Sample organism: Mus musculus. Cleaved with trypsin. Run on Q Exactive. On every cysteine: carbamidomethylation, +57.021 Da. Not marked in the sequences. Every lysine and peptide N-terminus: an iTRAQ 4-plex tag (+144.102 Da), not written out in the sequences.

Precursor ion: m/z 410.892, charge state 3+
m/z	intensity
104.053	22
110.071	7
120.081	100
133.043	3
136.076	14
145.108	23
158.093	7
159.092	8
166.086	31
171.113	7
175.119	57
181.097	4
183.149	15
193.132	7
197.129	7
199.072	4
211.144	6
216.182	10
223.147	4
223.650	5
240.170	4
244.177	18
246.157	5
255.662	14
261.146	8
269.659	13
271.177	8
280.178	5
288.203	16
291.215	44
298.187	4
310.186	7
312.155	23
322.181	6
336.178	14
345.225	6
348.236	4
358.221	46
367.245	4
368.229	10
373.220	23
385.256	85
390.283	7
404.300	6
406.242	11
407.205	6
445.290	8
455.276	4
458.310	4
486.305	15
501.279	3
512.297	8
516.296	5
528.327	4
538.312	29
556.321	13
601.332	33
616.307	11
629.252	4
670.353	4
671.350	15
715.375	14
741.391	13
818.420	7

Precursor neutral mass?
1229.654 Da, i.e. (m/z − 1.00728) × 3.

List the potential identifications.
VELDNMPLR
Confidence: 99%

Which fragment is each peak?
104.053 -> imm. M; 145.108 -> whole tag; 158.093 -> y1-17; 175.119 -> y1; 193.132 -> y3^2+; 216.182 -> a1; 244.177 -> b1; 271.177 -> y2-17; 288.203 -> y2; 345.225 -> a2; 367.245 -> y3-18; 368.229 -> y3-17; 373.220 -> b2; 385.256 -> y3; 458.310 -> a3; 486.305 -> b3; 516.296 -> y4; 601.332 -> b4; 715.375 -> b5

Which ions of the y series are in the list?
y1, y2, y3 and y4.